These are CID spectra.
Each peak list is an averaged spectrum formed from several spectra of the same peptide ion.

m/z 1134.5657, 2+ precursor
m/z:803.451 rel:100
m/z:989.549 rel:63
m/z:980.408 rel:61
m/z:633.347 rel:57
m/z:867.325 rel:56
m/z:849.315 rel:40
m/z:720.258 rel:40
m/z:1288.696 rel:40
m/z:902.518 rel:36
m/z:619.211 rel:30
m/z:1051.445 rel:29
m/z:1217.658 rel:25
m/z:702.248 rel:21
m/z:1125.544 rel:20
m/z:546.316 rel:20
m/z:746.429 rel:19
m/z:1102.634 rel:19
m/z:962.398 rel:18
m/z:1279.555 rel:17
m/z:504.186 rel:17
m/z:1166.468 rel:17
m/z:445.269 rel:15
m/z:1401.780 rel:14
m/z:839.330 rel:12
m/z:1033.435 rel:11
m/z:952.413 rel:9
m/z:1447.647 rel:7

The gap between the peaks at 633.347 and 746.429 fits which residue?
That is a gap of 113.082, so it matches leucine or isoleucine (L/I) (residue mass 113.084).

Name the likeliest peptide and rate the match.
SGETEDTFIADLSVGLSTGQIK [0.99]

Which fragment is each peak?
y4+ 445.269, b5+ 504.186, y5+ 546.316, b6+ 619.211, y6+ 633.347, b7-H2O+ 702.248, b7+ 720.258, y7+ 746.429, y8+ 803.451, a8+ 839.330, b8-H2O+ 849.315, b8+ 867.325, y9+ 902.518, a9+ 952.413, b9-H2O+ 962.398, b9+ 980.408, y10+ 989.549, b10-H2O+ 1033.435, b10+ 1051.445, y11+ 1102.634, precursor-H2O++ 1125.544, b11+ 1166.468, y12+ 1217.658, b12+ 1279.555, y13+ 1288.696, y14+ 1401.780, b14-H2O+ 1447.647

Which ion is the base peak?
Assignment for m/z 803.451: y8+, i.e. the last 8 residues (GLSTGQIK), charge 1+.

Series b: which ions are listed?
b5, b6, b7, b8, b9, b10, b11 and b12.

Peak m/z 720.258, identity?
Assignment for m/z 720.258: b7+, i.e. the first 7 residues (SGETEDT), charge 1+.